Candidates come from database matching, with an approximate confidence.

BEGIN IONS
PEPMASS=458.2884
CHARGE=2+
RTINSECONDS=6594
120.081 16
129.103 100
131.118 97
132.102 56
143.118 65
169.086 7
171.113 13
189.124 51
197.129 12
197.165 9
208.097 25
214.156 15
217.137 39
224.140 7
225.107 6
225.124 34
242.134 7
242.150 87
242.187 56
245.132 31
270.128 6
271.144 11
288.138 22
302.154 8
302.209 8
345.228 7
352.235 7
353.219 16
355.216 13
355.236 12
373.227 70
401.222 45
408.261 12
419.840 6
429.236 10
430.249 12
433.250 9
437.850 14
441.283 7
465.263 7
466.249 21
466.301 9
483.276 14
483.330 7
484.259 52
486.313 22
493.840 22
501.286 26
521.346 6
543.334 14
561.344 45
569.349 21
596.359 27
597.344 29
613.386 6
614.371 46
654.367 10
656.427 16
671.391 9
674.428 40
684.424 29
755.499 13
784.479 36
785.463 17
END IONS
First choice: LQLKMIGI (confidence 99%)
Chemical formula: C42H78N10O10S | Share of listed intensity explained: 43% | Cleavages seen: 6 of 7 | Measured neutral mass: 914.562 Da | Order not shown by the fragments: L1-Q2
Fragment ions: y1 (132.102), y2-H2O (171.113), y2 (189.124), a2 (214.156), b2-H2O (224.140), b2-NH3 (225.124), b2 (242.150), internal-MIG (302.154), y3 (302.209), b3 (355.236), internal-LKM (373.227), internal-KMIG (430.249), y4 (433.250), b4-NH3 (466.301), b4 (483.330), internal-LKMI (486.313), internal-QLKM (501.286), y5 (561.344), b5-H2O (596.359), b5-NH3 (597.344), b5 (614.371), y6 (674.428), b7 (784.479), y7-NH3 (785.463)

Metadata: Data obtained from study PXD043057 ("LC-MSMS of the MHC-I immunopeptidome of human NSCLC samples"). The biological source of the sample is Homo sapiens. Experimental condition: material: lung tumor tissue; clinical group: non-small cell lung carcinoma; extract: MHC class I immunoprecipitation (W6/32), eluted peptides. Digestion: none; peptides measured without protease treatment. Note that the instrument was orbitrap.